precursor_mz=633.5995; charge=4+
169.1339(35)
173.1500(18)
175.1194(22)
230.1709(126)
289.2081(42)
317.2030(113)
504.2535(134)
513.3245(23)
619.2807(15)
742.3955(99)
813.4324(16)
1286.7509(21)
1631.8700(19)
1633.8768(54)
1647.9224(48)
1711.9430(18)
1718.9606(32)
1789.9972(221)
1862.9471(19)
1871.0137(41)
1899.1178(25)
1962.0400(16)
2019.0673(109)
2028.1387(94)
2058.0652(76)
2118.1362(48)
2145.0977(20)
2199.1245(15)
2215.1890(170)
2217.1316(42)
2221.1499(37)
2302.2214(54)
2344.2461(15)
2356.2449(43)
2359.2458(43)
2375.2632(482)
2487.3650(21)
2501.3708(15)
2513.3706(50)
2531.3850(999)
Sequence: [TMT6plex]-SPVGGDAAGQK[TMT6plex]K[TMT6plex]EDTGGGGR (secure)
Elemental formula: C97[13C]12H182N29[15N]3O36; Precursor mass error: -0.8 ppm; Matched intensity: 67%; From protein: TRIO and F-actin-binding protein (TRIOBP, Q9H2D6); Residues the ladder does not order: G5-D6, G9-E13, T15-G19
Identified fragments:
169.1339(35) = none
173.1500(18) = none
175.1194(22) = y1
230.1709(126) = tag ion
289.2081(42) = a1
317.2030(113) = b1
504.2535(134) = y6
513.3245(23) = b3
619.2807(15) = y7
742.3955(99) = b6
813.4324(16) = b7
1286.7509(21) = none
1631.8700(19) = none
1633.8768(54) = none
1647.9224(48) = y12
1711.9430(18) = none
1718.9606(32) = y13
1789.9972(221) = y14
1862.9471(19) = none
1871.0137(41) = none
1899.1178(25) = none
1962.0400(16) = y16
2019.0673(109) = y17
2028.1387(94) = b14
2058.0652(76) = none
2118.1362(48) = y18
2145.0977(20) = none
2199.1245(15) = none
2215.1890(170) = y19
2217.1316(42) = none
2221.1499(37) = none
2302.2214(54) = none
2344.2461(15) = none
2356.2449(43) = none
2359.2458(43) = none
2375.2632(482) = none
2487.3650(21) = none
2501.3708(15) = none
2513.3706(50) = none
2531.3850(999) = parent

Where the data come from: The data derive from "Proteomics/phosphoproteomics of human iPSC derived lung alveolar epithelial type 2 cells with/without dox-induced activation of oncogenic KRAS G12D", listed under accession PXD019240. The specimen is from Homo sapiens. Experimental condition: strain: iPSC line with NKX2-1 GFP and SFTPC tdTomato reporters; material: iPSC-derived alveolar epithelial type 2 cells; genotype: doxycycline-inducible KRAS G12D in AAVS1; extract: whole proteome; tmt mix: doxycycline vs vehicle. Digest: trypsin. Spectra were acquired on Q Exactive HF-X. Fragment peaks have been charge-reduced to 1+ wherever their charge could be determined.